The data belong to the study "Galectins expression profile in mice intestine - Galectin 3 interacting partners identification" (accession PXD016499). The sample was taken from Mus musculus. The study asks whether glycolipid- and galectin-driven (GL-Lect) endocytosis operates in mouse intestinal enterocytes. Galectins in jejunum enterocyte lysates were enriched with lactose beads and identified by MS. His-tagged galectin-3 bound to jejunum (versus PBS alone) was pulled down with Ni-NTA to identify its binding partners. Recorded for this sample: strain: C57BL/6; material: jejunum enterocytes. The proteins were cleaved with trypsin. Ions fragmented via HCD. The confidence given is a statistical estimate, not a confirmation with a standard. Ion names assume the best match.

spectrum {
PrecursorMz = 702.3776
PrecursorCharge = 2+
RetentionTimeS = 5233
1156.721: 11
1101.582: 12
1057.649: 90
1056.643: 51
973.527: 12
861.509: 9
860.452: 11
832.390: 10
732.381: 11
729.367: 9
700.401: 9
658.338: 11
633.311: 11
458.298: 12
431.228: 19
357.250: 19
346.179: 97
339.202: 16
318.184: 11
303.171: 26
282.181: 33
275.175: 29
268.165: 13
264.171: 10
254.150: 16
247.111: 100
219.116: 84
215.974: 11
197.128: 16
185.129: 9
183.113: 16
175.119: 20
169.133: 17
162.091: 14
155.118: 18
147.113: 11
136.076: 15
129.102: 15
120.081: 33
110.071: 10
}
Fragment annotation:
y1: 175.12
y5: 633.31
y6: 732.38
y7: 860.45
y8: 973.53
y9: 1101.58
b2: 303.17
b3: 431.23
a2: 275.18
imm. Y: 136.08
Peptide: [Delta:H(2)C(2)]-IYQLQVLANC[Carbamidomethyl]R - moderate, 80%; or none of these - very weak, 20%
Precursor neutral mass: 1402.741 Da